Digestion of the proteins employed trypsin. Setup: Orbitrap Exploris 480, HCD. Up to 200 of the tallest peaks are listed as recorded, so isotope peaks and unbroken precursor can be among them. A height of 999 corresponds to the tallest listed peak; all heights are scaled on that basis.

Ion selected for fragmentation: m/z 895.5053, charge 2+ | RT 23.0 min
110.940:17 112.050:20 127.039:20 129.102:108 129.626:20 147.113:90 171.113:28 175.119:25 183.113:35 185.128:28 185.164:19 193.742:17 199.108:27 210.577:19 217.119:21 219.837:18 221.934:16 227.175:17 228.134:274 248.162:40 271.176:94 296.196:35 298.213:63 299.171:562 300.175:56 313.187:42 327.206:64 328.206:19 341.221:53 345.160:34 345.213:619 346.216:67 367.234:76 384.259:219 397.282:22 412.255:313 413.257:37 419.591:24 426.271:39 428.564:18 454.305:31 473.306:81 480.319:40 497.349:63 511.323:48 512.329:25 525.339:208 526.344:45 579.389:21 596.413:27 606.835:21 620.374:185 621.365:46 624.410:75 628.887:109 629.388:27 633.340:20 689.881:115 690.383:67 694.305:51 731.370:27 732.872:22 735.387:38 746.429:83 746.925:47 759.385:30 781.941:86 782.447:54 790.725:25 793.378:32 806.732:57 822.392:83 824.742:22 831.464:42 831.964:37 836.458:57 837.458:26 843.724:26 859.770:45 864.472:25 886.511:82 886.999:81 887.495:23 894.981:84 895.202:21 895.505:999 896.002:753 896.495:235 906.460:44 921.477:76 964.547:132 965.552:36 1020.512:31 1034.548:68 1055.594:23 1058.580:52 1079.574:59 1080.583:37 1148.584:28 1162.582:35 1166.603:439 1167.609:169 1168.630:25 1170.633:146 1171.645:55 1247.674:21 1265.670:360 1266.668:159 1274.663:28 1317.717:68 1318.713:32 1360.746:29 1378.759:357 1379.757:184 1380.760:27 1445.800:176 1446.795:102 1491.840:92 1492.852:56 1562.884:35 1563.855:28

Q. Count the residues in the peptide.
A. 17 amino acid residues.

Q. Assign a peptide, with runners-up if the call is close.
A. AGVAILVSDKTDFKPTK
Estimated confidence: near certain, 99%
Runners-up: -

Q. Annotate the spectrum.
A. 147.113 y1, 248.162 y2, 345.213 y3, 473.306 y4, 620.374 y5, 836.458 y7, 964.547 y8, 1079.574 y9, 1166.603 y10, 1265.670 y11, 633.340 y11++, 1378.759 y12, 689.881 y12++, 1491.840 y13, 746.429 y13++, 1562.884 y14, 781.941 y14++, 228.134 b3, 299.171 b4, 412.255 b5, 525.339 b6, 624.410 b7, 1170.633 b12, 1317.717 b13, 1445.800 b14, 129.102 y1-H2O, 327.206 y3-H2O, 1148.584 y10-H2O, 1247.674 y11-H2O, 1360.746 y12-H2O, 271.176 a4, 384.259 a5, 596.413 a7, 886.511 precursor-H2O++, 886.999 precursor-NH3++, 895.505 precursor++, 171.113 VA internal, 185.128 AI internal, 199.108 PT internal, 227.175 IL internal, 298.213 AIL internal, 341.221 GVAI internal, 397.282 VAIL internal, 300.175 b4 13C, 328.206 y3-H2O 13C, 346.216 y3 13C, 413.257 b5 13C, 526.344 b6 13C, 690.383 y12++ 13C, 746.925 y13++ 13C, 782.447 y14++ 13C, 837.458 y7 13C, 887.495 precursor-NH3++ 13C, 896.002 precursor++ 13C, 965.552 y8 13C, 1080.583 y9 13C, 1167.609 y10 13C, 1171.645 b12 13C, 1266.668 y11 13C, 1318.713 b13 13C, 1379.757 y12 13C, 1380.760 y12 13C2, 1446.795 b14 13C, 1492.852 y13 13C

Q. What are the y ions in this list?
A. y1, y2, y3, y4, y5, y7, y8, y9, y10, y11, y12, y13 and y14.

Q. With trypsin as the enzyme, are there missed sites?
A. missed=1; after K10.

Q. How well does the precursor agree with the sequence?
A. Using the theoretical m/z of 895.5066, one obtains an error of -1.4 ppm.

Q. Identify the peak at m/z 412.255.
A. m/z: 412.255 | Ion: b5 | Description: the first 5 residues (AGVAI), charge 1+